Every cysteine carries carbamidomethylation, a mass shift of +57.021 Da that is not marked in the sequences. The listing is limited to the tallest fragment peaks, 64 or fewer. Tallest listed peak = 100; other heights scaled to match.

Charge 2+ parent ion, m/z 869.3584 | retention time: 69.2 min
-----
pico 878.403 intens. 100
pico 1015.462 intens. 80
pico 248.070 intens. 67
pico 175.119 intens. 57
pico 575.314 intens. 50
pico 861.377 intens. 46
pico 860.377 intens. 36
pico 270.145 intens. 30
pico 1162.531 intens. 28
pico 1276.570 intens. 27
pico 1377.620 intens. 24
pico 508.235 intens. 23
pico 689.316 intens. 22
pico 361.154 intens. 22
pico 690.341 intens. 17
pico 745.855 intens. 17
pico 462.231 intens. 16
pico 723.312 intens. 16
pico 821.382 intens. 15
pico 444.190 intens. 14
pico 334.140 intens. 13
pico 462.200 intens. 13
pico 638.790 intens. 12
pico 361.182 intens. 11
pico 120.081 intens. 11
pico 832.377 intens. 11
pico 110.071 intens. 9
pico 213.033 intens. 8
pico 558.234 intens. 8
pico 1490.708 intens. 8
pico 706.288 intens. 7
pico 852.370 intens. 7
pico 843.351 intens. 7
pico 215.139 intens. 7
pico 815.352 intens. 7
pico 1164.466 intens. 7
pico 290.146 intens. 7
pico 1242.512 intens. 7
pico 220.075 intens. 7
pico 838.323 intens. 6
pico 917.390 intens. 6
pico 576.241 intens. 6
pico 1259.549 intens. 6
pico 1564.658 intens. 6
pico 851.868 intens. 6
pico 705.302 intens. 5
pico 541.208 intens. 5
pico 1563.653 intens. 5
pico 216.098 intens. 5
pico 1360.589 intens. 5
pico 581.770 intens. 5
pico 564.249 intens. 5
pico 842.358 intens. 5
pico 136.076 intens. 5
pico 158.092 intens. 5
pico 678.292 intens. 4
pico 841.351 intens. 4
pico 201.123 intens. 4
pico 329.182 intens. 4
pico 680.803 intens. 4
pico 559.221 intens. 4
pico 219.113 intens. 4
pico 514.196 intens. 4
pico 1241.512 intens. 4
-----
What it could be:
  FADYFQQGDMESDGK	0.90
PTMs: none
Formula: C75H104N18O28S
Bond coverage: 4 of 14
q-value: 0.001
Observed mass: 1736.702 Da
Annotation: 120.081 imm(F), 136.076 imm(Y), 219.113 b2, 334.140 b3, 838.323 y8, 1241.512 y11

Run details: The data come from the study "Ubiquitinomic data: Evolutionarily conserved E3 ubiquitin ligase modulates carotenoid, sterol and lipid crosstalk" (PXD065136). The sample originates from Phaffia rhodozyma. Proteins were extracted from 12 h cultures in urea buffer, alkylated with iodoacetamide, digested with trypsin and desalted on C18. K-ε-GG peptides were enriched by antibody. Analysis used nanoLC C18 on a Q Exactive HF-X in positive mode, DDA top20 with HCD. Recorded for this sample: strain: CBS 6938; material: cells; time: 12 h culture; extract: K-ε-GG ubiquitin remnant peptide enrichment. Proteolysis: trypsin. Acquisition details: instrument Q Exactive HF-X, fragmentation HCD.